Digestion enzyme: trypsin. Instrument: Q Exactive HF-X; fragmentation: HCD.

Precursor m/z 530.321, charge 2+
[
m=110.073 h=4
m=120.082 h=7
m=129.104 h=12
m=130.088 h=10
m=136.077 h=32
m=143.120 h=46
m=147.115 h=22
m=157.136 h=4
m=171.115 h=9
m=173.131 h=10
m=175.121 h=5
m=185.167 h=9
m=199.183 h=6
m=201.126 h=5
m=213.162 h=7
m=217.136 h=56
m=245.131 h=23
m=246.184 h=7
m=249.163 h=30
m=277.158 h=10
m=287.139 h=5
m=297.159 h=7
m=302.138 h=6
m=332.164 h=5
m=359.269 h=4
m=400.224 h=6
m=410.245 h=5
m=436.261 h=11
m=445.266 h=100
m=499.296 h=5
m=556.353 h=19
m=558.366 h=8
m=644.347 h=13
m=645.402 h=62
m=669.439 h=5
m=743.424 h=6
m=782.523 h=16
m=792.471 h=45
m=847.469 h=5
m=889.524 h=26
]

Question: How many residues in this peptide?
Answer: 10 residues.

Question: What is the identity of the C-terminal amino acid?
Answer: Lysine, i.e. K.

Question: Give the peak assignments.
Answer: 147.115 y_1 +K; 246.184 y_2 +V; 359.269 y_3 +L; 558.366 y_5 +AQ; 645.402 y_6 +S; 792.471 y_7 +F; 889.524 y_8 +P; 445.266 y_8++; 171.115 b_2 +GL; 129.104 y_1-H2O; 130.088 y_1-NH3; 436.261 y_8-H2O++; 143.120 a_2; 185.167 LV-CO internal; 213.162 LV internal; 217.136 PF-CO internal; 245.131 PF internal; 287.139 SAQ internal; 332.164 PFS internal; 400.224 SAQL internal; 644.347 PFSAQL internal; 120.082 imm F

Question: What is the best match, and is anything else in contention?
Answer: GLPFSAQLVK [very high, 99%]

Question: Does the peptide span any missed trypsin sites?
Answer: No.

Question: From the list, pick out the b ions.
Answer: b2.

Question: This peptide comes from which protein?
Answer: Amino acid permease (C122C_1440, A0ABM9V6L4, Leuconostoc gasicomitatum), residues 315 to 324; number of other genes with the same peptide: 1.